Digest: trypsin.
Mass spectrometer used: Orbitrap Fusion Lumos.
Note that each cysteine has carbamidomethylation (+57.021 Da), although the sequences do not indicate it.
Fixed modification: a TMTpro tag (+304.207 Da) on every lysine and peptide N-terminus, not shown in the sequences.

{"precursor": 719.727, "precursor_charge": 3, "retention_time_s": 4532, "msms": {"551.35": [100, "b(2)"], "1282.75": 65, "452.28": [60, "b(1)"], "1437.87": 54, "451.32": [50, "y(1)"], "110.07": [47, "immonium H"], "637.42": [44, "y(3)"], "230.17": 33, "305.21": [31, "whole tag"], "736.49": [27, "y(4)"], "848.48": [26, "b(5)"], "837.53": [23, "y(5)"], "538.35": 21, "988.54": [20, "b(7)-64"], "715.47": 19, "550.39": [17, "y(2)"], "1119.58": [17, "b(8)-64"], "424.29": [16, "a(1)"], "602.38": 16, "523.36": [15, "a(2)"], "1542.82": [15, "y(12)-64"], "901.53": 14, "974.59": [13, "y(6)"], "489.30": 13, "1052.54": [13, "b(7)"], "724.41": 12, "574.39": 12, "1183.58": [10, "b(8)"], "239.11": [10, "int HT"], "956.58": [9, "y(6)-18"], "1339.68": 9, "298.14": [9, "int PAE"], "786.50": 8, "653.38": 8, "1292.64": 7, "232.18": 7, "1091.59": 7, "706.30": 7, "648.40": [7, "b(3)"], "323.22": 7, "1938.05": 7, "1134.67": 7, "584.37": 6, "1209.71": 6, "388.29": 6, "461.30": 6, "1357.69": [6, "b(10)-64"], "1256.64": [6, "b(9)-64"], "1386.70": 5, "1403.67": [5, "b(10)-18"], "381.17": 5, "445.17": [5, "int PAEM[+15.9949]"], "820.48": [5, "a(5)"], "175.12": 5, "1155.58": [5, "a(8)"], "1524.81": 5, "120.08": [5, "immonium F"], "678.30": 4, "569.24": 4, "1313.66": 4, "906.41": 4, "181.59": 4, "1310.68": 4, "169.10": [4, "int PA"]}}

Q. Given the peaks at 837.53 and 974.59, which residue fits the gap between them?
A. The observed gap, 137.06, agrees with the residue mass of histidine (H), 137.06.

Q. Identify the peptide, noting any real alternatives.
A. FVPAEM[+15.9949]GMHTVSVK
Match probability: 95%
Close rivals: none found

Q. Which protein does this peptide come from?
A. Filamin-A (Flna, Q8BTM8), residues 2202 to 2215.

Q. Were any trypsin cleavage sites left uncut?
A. Zero.

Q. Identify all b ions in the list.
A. b1, b2, b3, b5, b7 and b8.